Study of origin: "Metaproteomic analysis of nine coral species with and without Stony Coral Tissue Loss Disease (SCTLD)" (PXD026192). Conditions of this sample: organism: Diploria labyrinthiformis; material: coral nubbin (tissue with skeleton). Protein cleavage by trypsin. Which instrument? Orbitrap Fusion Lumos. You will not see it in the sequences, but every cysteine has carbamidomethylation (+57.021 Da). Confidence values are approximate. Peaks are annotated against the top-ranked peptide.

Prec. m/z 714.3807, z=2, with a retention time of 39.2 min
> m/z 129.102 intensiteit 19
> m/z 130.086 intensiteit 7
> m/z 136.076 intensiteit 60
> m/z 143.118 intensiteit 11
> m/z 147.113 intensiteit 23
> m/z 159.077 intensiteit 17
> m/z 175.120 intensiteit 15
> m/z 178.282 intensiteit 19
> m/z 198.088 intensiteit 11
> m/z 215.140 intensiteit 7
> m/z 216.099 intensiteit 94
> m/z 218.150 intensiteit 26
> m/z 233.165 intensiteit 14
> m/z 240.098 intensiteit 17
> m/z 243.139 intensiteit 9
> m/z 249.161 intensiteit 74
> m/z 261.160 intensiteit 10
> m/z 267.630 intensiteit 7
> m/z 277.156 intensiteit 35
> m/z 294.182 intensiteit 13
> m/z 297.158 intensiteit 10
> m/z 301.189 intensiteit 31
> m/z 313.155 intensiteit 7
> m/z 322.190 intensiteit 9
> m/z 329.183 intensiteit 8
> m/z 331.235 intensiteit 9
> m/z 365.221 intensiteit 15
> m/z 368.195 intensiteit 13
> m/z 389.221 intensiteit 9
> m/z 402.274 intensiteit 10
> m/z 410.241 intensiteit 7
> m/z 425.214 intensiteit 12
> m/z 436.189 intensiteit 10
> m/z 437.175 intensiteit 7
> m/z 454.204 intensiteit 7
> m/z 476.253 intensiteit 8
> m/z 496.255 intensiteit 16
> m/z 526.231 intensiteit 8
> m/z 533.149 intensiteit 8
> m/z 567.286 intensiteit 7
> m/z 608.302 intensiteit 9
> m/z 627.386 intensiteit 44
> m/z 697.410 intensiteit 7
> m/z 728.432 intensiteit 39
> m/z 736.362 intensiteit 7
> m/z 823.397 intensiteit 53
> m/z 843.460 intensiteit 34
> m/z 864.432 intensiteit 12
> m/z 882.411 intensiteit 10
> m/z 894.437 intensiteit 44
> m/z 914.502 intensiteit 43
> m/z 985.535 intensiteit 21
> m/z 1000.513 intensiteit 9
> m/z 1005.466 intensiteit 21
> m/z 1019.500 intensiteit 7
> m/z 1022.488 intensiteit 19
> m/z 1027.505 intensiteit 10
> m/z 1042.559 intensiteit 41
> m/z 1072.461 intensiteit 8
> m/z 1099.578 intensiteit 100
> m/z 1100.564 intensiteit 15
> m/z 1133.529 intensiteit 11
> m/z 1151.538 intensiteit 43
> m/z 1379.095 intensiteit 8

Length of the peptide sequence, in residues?
Number of residues: 16.

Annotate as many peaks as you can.
ion	m/z
y1	147.11
y2	218.15
y3	331.24
y4	402.27
y6	627.39
y7	728.43
y8	843.46
y9	914.50
y10	985.54
y11	1042.56
y12	1099.58
b2	159.08
b3	216.10
b4	329.18
y1-18	129.10
y1-17	130.09
b3-18	198.09
b5-18	368.20
b6-18	425.21
b7-18	496.26
b8-18	567.29
a4	301.19
int(PQA)	297.16
int(PQAI)	410.24

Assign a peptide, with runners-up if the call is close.
TGGLGGAAN(+0.98)TPQAIAK
Certainty: confident, 99%

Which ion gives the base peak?
The identity of the m/z 1099.578 peak is y12: the last 12 residues (GGAANTPQAIAK), charge 1+.

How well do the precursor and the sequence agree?
Calculated m/z: 714.3781; error: +3.7 ppm.

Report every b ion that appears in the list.
b2, b3 and b4.

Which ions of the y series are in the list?
y1, y2, y3, y4, y6, y7, y8, y9, y10, y11 and y12.